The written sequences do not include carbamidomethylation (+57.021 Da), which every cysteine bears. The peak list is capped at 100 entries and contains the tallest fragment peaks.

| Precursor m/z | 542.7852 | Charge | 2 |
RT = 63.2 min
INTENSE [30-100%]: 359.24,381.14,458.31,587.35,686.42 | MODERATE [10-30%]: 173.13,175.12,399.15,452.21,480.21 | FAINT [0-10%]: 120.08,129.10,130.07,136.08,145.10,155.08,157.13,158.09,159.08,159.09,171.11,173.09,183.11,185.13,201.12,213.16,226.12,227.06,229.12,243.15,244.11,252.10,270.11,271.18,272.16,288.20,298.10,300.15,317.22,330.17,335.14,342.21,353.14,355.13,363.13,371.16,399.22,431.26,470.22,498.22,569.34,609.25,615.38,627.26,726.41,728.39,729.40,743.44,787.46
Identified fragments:
y1 175.12
y2 288.20
y3 359.24
y4 458.31
y5 587.35
y6 686.42
y7 787.46
b2 227.06
b3 298.10
b4 399.15
b5 498.22
b6 627.26
y1-17 158.09
y2-17 271.18
y3-17 342.21
y5-18 569.34
b4-18 381.14
b5-18 480.21
b6-18 609.25
a3 270.11
a4 371.16
a5 470.22
internal AT-28 145.10
internal AT-18 155.08
internal AI-28 157.13
internal VA 171.11
internal AT 173.09
internal TV-28 173.13
internal TV-18 183.11
internal AI 185.13
internal TV 201.12
internal VE 229.12
internal ATV 272.16
internal EVA 300.15
internal TVE 330.17
internal VEVA 399.22
Matches:
- [Gln->pyro-Glu]-QDATVEVAIR 0.99
Mods: cyclisation to pyroglutamate on the N-terminus | Formula: C46H77N13O17 | Share of listed intensity explained: 85% | From protein: Large ribosomal subunit protein uL1 (rplA, P9WHC7) | Location: 38-47 | Protein's organism: Mycobacterium tuberculosis | Observed mass: 1083.556 Da

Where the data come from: The sample material stems from Mycobacterium tuberculosis TBR27. Membrane domains of Mycobacterium tuberculosis were separated by sucrose density gradient into the inner membrane domain (IMD) and the conventional plasma membrane-cell wall fraction (PM-CW). Proteomes were compared in biological triplicates. A separate IP experiment used PyrD-HA to purify IMD vesicles, with wild-type as negative control. Sample conditions: material: inner membrane domain fraction; medium: Middlebrook 7H9 with OADC. Digestion was done with trypsin. What were the spectra measured on? Q Exactive.